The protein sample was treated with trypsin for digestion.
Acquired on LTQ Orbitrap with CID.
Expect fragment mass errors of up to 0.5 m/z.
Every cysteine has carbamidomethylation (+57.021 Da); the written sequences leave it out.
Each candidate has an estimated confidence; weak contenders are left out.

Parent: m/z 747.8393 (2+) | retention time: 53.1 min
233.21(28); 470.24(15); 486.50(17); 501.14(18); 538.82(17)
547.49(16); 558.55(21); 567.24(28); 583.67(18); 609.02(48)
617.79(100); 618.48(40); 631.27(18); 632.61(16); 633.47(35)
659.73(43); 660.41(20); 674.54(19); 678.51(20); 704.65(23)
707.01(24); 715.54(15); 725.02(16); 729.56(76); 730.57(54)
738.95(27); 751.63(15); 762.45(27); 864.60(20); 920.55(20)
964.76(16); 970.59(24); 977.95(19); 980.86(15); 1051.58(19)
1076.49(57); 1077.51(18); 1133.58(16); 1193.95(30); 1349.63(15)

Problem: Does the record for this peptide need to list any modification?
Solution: None.

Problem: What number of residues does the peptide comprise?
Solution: The peptide is 13 residues long.

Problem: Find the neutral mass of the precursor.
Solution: Multiplying (m/z − 1.00728) by 2 gives a neutral mass of 1493.664 Da.

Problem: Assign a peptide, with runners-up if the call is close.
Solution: FLTGPDDASFCHK
Match confidence: confident, 99%
Other contenders: none

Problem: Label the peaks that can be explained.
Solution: 617.79 -> y11++, 1076.49 -> y9, 609.02 -> y11-H2O++, 567.24 -> y10++, 233.21 -> a2, 738.95 -> parent-H2O++, 558.55 -> y10-H2O++, 678.51 -> y5, 660.41 -> y5-H2O, 864.60 -> y7, 1051.58 -> b10, 674.54 -> y12++, 1077.51 -> y9 M+1, 631.27 -> b6, 538.82 -> y9++, 1133.58 -> y10

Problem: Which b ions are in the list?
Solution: b6 and b10.

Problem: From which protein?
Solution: DUF1737 domain-containing protein (E0H31_11300, A0A8G2J3J5, Rhizobium leguminosarum), residues 6 to 18 (other genes whose proteins hold it: 2).